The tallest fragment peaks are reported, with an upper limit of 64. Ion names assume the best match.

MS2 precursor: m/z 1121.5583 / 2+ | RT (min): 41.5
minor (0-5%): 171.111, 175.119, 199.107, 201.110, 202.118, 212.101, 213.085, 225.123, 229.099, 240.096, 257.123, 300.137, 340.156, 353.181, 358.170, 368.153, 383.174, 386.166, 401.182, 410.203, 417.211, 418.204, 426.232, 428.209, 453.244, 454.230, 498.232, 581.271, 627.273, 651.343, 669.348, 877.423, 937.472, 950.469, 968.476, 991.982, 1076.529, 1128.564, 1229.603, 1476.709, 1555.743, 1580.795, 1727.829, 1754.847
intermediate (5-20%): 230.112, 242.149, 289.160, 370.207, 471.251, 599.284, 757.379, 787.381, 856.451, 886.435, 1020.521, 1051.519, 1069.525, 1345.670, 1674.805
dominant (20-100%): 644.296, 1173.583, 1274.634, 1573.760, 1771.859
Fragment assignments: 1771.86 (y16+), 644.30 (y5+), 1173.58 (y10+), 1573.76 (y14+), 1274.63 (y11+), 1345.67 (y12+), 242.15 (b2+), 757.38 (y6+), 471.25 (b4+), 787.38 (y14++), 856.45 (y7+), 370.21 (b3+), 886.44 (y16++), 230.11 (internal QT), 1674.81 (y15+), 1069.53 (b10+), 1051.52 (b10-H2O+), 599.28 (internal PTPMAT), 289.16 (y2+), 669.35 (b6+), 453.24 (b4-H2O+), 1076.53 (y9+), 212.10 (internal QT-H2O), 1754.85 (y16-NH3+), 991.98 (y18-H2O++), 968.48 (b9+), 401.18 (internal TPMA), 651.34 (b6-H2O+), 418.20 (y3+), 950.47 (b9-H2O+), 1580.80 (b15-H2O+), 627.27 (y5-NH3+), 1476.71 (y13+), 1555.74 (y14-H2O+), 175.12 (y1+), 199.11 (internal TP), 300.14 (internal PMA), 498.23 (internal PTPMA), 171.11 (internal TP-CO), 225.12 (b2-NH3+), 257.12 (internal QQ), 877.42 (y16-H2O++), 428.21 (internal QTPT), 353.18 (b3-NH3+), 417.21 (internal PGYV), 358.17 (internal QQT), 202.12 (internal QT-CO), 454.23 (b4-NH3+), 229.10 (internal PM)
Potential peptides: {"LQQTPTPMATPGYVIPEENR": "firm"}
Elemental formula: C98H156N26O32S
Calculated monoisotopic mass: 2241.1100 Da
Precursor error: -3.5 ppm
Share of listed intensity explained: 92%
Bond coverage: 16 of 19
Residues whose order the peaks leave open: L1-Q2, G12-Y13, P16-E17

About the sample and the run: The sample comes from Arabidopsis thaliana. The digestion used trypsin.